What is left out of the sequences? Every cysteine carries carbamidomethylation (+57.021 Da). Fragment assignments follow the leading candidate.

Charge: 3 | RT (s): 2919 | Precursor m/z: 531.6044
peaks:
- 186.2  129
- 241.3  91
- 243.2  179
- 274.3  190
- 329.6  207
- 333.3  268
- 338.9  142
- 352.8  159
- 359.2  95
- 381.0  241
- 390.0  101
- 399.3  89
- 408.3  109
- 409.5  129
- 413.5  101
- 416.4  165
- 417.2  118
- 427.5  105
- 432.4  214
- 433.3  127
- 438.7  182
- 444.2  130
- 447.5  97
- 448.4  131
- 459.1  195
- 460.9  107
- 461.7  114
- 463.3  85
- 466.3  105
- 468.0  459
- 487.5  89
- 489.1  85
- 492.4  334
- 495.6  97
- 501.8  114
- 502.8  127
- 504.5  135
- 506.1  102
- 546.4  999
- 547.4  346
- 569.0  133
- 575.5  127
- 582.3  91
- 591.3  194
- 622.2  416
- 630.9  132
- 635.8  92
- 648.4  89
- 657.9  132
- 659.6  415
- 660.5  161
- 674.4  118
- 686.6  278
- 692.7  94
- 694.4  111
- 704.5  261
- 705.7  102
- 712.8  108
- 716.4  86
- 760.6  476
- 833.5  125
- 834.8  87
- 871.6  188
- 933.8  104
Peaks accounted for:
y3 +VWK: 432.4
y4 +N: 546.4
y5 +I: 659.6
y6 +T: 760.6
y6(2+): 381.0
b2 +GK: 186.2
b6(2+): 352.8
b7 +E: 833.5
b8(2+) +T: 468.0
y2 or b3: 333.3
y10(2+) or b11(2+): 630.9
b6 or y11(2+): 704.5
y4 isotope: 547.4
y5 isotope: 660.5
Sequence: GKM(+15.99)ELEETINVWK (firm)
Modifications: oxidation on M3; Molecular formula: C70H113N17O23S; Mass error: -0.1 ppm; Backbone bonds with an ion: 6 of 12; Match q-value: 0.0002

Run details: In terms of species, the sample is from Sus scrofa domesticus. Conditions of this sample: strain: Pietrain; material: epididymal spermatozoa; health: mature fertile; fraction: gel band 18; extract: SDS extraction, SDS-PAGE in-gel tryptic digest. The sample was digested using trypsin. Acquired on LTQ Orbitrap Velos with CID. Fragments were measured at unit resolution, so match them within 0.5 m/z.